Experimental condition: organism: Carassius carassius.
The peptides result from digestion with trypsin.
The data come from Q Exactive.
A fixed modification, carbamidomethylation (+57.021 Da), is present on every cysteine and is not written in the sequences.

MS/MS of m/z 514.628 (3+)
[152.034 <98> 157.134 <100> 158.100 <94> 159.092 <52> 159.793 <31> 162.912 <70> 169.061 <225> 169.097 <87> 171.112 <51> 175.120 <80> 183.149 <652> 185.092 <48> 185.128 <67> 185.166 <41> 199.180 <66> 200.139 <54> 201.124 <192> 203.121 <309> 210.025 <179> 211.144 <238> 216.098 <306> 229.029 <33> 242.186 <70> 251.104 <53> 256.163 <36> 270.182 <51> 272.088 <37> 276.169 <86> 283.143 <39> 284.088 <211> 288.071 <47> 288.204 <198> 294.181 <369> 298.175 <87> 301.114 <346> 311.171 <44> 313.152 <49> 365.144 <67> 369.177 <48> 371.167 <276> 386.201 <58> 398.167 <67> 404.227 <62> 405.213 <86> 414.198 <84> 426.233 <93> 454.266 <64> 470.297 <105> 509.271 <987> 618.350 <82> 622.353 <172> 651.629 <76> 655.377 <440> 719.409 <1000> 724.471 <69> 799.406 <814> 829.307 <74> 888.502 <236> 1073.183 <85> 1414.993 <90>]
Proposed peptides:
- GQDIKIPAPISQFK, confident, 99%
Modifications: none | Intensity explained: 44% | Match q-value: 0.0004 | Measured neutral mass: 1540.862 Da
What each peak is:
[152.034 <98> [unassigned] 157.134 <100> [unassigned] 158.100 <94> [unassigned] 159.092 <52> [unassigned] 159.793 <31> [unassigned] 162.912 <70> [unassigned] 169.061 <225> [b(2)-NH3+] 169.097 <87> [unassigned] 171.112 <51> [unassigned] 175.120 <80> [unassigned] 183.149 <652> [unassigned] 185.092 <48> [unassigned] 185.128 <67> [unassigned] 185.166 <41> [unassigned] 199.180 <66> [unassigned] 200.139 <54> [unassigned] 201.124 <192> [unassigned] 203.121 <309> [unassigned] 210.025 <179> [unassigned] 211.144 <238> [unassigned] 216.098 <306> [unassigned] 229.029 <33> [unassigned] 242.186 <70> [unassigned] 251.104 <53> [unassigned] 256.163 <36> [unassigned] 270.182 <51> [unassigned] 272.088 <37> [unassigned] 276.169 <86> [y(2)-H2O+] 283.143 <39> [unassigned] 284.088 <211> [b(3)-NH3+] 288.071 <47> [unassigned] 288.204 <198> [unassigned] 294.181 <369> [y(2)+] 298.175 <87> [int(PIS)] 301.114 <346> [b(3)+] 311.171 <44> [unassigned] 313.152 <49> [unassigned] 365.144 <67> [unassigned] 369.177 <48> [unassigned] 371.167 <276> [unassigned] 386.201 <58> [a(4)+] 398.167 <67> [unassigned] 404.227 <62> [y(3)-H2O+] 405.213 <86> [y(3)-NH3+] 414.198 <84> [b(4)+] 426.233 <93> [int(PISQ)] 454.266 <64> [unassigned] 470.297 <105> [int(DIKI)] 509.271 <987> [y(4)+] 618.350 <82> [unassigned] 622.353 <172> [y(5)+] 651.629 <76> [unassigned] 655.377 <440> [b(6)+] 719.409 <1000> [y(6)+] 724.471 <69> [unassigned] 799.406 <814> [unassigned] 829.307 <74> [unassigned] 888.502 <236> [unassigned] 1073.183 <85> [unassigned] 1414.993 <90> [unassigned]]